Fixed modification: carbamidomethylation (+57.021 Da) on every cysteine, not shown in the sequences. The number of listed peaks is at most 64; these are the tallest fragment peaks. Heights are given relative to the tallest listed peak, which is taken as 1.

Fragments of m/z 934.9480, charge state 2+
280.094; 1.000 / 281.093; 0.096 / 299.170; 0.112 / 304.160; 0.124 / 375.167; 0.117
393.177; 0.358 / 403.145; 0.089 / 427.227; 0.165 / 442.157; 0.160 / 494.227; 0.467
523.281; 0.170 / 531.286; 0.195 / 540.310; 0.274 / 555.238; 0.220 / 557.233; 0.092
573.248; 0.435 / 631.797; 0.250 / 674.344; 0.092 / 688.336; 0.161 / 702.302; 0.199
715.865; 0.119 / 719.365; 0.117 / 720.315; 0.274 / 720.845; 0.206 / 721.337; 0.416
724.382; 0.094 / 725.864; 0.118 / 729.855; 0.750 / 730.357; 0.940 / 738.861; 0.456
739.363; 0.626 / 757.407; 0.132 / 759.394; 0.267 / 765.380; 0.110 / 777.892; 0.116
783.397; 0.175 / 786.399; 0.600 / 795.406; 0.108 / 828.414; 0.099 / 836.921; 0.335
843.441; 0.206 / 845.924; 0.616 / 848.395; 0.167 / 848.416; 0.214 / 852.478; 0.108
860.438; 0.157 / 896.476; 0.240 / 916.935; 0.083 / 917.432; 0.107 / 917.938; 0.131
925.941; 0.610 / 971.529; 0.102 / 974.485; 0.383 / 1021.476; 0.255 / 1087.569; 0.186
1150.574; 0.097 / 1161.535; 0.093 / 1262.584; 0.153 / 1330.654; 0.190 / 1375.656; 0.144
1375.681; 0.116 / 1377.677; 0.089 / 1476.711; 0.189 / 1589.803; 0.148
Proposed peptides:
1. ESEGGLFKPTDTLTLTC (99%)
Mods: only the fixed ones
Monoisotopic mass: 1867.8873 Da
Matched intensity: 64%
Precursor neutral mass: 1867.881 Da
Peptide ends: one end was not made by the enzyme
Ion assignments: {"y2": 280.09, "y3": 393.18, "y4": 494.23, "y9": 1021.48, "b4": 403.15, "b6": 573.25, "b7": 720.32, "b8": 848.42, "b11": 1161.54, "b12": 1262.58, "b12²⁺": 631.80, "b13": 1375.68, "b13²⁺": 688.34, "b14": 1476.71, "b14²⁺": 738.86, "b15": 1589.80, "b15²⁺": 795.41, "b16²⁺": 845.92, "y3-H2O": 375.17, "b5-H2O": 442.16, "b6-H2O": 555.24, "b7-H2O": 702.30, "b14-H2O²⁺": 729.86, "b14-NH3²⁺": 730.36, "b15-H2O²⁺": 786.40, "b16-H2O²⁺": 836.92, "precursor-H2O²⁺": 925.94, "b14²⁺ iso1": 739.36}

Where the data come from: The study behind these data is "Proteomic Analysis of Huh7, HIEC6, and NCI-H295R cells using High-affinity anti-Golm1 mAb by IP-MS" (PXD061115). The sample derives from Homo sapiens. Recorded for this sample: strain: NCI-H295R; treatment: control IgG pull-down; extract: immunoprecipitation. Cleavage enzyme: trypsin. Data were collected on Bruker Daltonics timsTOF series.